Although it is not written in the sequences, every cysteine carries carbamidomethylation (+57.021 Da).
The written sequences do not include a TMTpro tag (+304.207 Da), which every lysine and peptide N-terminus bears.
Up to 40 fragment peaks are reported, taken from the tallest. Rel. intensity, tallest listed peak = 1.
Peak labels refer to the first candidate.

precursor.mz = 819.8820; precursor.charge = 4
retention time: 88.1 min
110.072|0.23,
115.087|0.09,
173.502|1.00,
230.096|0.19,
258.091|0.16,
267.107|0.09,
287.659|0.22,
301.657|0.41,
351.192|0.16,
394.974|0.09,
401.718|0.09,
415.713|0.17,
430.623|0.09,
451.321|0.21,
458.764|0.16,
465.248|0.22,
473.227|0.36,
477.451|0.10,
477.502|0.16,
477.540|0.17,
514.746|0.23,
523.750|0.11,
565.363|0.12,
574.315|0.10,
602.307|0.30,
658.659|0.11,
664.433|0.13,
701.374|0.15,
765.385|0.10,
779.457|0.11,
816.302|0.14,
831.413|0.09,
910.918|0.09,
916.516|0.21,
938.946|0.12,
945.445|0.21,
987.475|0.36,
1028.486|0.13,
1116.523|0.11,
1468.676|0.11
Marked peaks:
y1 +K: 451.321
y2 +N: 565.363
y3 +V: 664.433
y4 +D: 779.457
y5 +H: 916.516
y5^2: 458.764
y14^2: 938.946
y15^2 +P: 987.475
y15^3: 658.659
b1 +C: 465.248
b2 +H: 602.307
b2^2: 301.657
b3 +V: 701.374
b3^2: 351.192
b4^2 +E: 415.713
b5 +D: 945.445
b5^2: 473.227
b6^2 +T: 523.750
b6-H2O: 1028.486
b6-H2O^2: 514.746
a2: 574.315
internal PC-CO: 230.096
internal PC: 258.091
internal EH: 267.107
imm H: 110.072
Potential peptides: {"CHVEDTPCPGEQDSSDIEHDVNK": "almost certain"}
Mods: only the fixed ones; Chemical formula: C122[13C]14H212N34[15N]4O51S2; Calculated mass: 3275.4956 Da; Precursor mass error: +1.0 ppm; Matched intensity: 64%; Cleavages seen: 13 of 22; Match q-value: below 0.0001; Taxon: Mus musculus; Observed mass: 3275.499 Da; Residues whose order the peaks leave open: P7-C8, G10-E18

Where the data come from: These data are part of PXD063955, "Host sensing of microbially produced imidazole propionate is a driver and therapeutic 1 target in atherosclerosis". Derived from Mus musculus. Digestion of the proteins employed trypsin. These are HCD spectra acquired on Orbitrap Fusion.